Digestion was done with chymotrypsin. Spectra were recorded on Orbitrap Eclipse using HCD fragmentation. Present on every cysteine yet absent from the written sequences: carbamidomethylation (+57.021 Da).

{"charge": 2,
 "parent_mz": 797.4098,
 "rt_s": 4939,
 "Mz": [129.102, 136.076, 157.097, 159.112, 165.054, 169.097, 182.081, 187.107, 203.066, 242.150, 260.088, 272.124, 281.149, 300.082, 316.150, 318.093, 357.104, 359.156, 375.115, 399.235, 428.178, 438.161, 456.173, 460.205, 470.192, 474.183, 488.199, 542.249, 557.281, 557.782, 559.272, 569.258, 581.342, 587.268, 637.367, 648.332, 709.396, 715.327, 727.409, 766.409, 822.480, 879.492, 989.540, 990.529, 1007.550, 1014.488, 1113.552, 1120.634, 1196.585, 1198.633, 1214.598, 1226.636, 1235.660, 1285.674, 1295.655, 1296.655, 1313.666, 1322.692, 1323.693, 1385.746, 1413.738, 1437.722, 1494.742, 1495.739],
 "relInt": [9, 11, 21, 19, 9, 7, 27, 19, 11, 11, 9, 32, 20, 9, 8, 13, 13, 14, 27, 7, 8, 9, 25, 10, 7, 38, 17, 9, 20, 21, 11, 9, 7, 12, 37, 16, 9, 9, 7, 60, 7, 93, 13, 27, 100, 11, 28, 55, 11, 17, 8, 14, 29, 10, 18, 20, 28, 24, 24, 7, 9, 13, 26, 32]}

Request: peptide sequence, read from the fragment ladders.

Neutral mass 1592.805 Da (precursor m/z 797.4098, 2+).

Reading the y ions from the C-terminus, with water plus a proton (19.018) as the start:
y1 182.081: +163.063 = Y
y2 281.149: +99.068 = V
y 637.367: +356.218 = a gap that this step does not resolve
y 766.409: +129.042 = E
y 879.492: +113.083 = L/I
y 1007.550: +128.058 = Q
y 1120.634: +113.084 = L/I
y 1235.660: +115.026 = D
y 1322.692: +87.032 = S
y 1437.722: +115.030 = D
y 1494.742: +57.020 = G
Last y ion to MH+: 99.07 = V

b ions read from the N-terminal end; the starting point is a proton (1.007):
b 157.097: +156.090 = perhaps R, or G + V (order unknown)
b 272.124: +115.027 = D
b 359.156: +87.032 = S
b 474.183: +115.027 = D
b 587.268: +113.085 = L/I
b 715.327: +128.059 = Q
b 1113.552: +398.225 = a gap that this step does not resolve
b 1226.636: +113.084 = L/I
b 1313.666: +87.030 = S
Last b -> MH+ - H2O (whole peptide): 262.14 = perhaps V + Y (order unknown)

Joining the ladders at b 1113.552 and y 637.367: 156.10 = R

Match: VGDSDLQLERISVY, calculated mass 1592.805 Da. The masses do not tell L from I, so that choice is not read from the ladders.

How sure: 99%
Peak assignments: 1007.550 is y8, 879.492 is y7, 766.409 is y6, 1120.634 is y9, 474.183 is b5, 637.367 is y5, 272.124 is b3, 1495.739 is y13 iso1, 1235.660 is y10, 1313.666 is b12, 1113.552 is b10, 182.081 is y1, 990.529 is y8-NH3, 375.115 is internal GDSD, 1494.742 is y13, 456.173 is b5-H2O, 1323.693 is y11 iso1, 1322.692 is y11, 557.782 is b10^2 iso1, 157.097 is b2, 281.149 is y2, 557.281 is b10^2, 1296.655 is b12-H2O iso1, 159.112 is internal SV-CO, 187.107 is internal SV, 1295.655 is b12-H2O, 1198.633 is a11, 648.332 is b12-H2O^2, 359.156 is b4, 1226.636 is b11, 1437.722 is y12, 318.093 is internal DSD, 989.540 is y8-H2O, 587.268 is b6, 136.076 is imm(Y), 242.150 is internal LQ, 203.066 is internal DS, 559.272 is a6, 1285.674 is a12, 715.327 is b7, 569.258 is b6-H2O, 260.088 is internal GDS, 129.102 is a2, 300.082 is internal DSD-H2O, 316.150 is internal SDL, 399.235 is internal LER, 169.097 is internal SV-H2O